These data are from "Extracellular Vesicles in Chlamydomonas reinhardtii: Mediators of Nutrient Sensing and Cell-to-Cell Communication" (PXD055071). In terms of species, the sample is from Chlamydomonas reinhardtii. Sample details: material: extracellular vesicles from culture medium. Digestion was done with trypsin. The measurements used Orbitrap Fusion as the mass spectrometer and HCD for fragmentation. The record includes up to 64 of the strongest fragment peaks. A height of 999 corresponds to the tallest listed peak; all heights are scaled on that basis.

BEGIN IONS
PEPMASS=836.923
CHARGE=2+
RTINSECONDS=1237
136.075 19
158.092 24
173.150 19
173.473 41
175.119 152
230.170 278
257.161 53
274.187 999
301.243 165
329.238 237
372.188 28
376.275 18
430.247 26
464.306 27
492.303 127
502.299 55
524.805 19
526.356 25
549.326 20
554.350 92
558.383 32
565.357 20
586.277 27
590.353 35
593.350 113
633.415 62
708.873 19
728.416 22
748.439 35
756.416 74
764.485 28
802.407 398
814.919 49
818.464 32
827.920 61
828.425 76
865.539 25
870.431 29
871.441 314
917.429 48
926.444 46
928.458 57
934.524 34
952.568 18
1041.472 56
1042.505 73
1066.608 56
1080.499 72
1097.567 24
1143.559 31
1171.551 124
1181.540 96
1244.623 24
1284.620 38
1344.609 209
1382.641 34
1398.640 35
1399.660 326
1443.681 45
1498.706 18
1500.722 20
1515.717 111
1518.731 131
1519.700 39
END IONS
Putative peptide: [+229.1629]-VYTYDGNELDVR
Assignment confidence: 99%
Other possibilities: -
PTMs: a TMT 6/10/11-plex tag on the N-terminus; Theoretical neutral mass: 1671.8307 Da; Bond coverage: 10 of 11; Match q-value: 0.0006; Measured neutral mass: 1671.831 Da
Explained peaks:
- 136.075: Imm-Y
- 158.092: y1-NH3+
- 175.119: y1+
- 230.170: tag ion
- 257.161: y2-NH3+
- 274.187: y2+
- 301.243: a1+
- 329.238: b1+
- 372.188: y3-NH3+
- 464.306: a2+
- 492.303: b2+
- 502.299: y4+
- 565.357: a3+
- 593.350: b3+
- 728.416: a4+
- 756.416: b4+
- 802.407: y7+
- 827.920: p-H2O++
- 828.425: p-H2O++ isotope
- 871.441: b5+
- 917.429: y8+
- 928.458: b6+
- 1042.505: b7+
- 1080.499: y9+
- 1143.559: a8+
- 1171.551: b8+
- 1181.540: y10+
- 1344.609: y11+
- 1382.641: b10-NH3+
- 1399.660: b10+